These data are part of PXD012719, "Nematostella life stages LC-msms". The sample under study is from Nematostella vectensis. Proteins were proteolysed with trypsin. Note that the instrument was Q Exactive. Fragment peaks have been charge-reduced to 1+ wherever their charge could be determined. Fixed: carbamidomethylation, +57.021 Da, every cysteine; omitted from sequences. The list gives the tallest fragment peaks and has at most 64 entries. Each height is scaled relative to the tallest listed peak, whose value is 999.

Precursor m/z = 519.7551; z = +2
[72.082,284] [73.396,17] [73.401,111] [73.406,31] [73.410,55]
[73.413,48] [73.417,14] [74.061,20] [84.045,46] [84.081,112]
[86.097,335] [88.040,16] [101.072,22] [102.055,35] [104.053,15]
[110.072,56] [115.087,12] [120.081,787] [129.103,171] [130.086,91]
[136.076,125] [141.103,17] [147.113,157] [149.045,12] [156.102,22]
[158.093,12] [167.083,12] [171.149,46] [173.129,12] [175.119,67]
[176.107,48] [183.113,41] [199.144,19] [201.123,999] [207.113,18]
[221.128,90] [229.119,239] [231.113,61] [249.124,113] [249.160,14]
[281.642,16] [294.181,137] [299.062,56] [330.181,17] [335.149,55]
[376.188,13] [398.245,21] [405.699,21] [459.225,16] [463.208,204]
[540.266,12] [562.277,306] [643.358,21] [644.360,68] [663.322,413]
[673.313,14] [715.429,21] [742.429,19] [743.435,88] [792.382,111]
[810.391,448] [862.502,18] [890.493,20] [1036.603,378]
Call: DIFTVQCR (prob. 0.99)
Mods: only the fixed ones | Calculated monoisotopic mass: 1037.4964 Da | Explained intensity: 68% | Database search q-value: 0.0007 | Measured neutral mass: 1037.496 Da
Fragment assignments:
- V immonium, 72.082
- T immonium, 74.061
- Q-NH3 immonium, 84.045
- L/I immonium, 86.097
- a1, 88.040
- Q immonium, 101.072
- F immonium, 120.081
- y1-NH3, 158.093
- y1, 175.119
- a2, 201.123
- int. FT-CO, 221.128
- b2, 229.119
- int. FT-H2O, 231.113
- int. FT, 249.124
- y4++, 281.642
- y2, 335.149
- b3, 376.188
- y6++, 405.699
- b4-H2O, 459.225
- y3, 463.208
- y4, 562.277
- y5, 663.322
- y6-H2O, 792.382
- y6, 810.391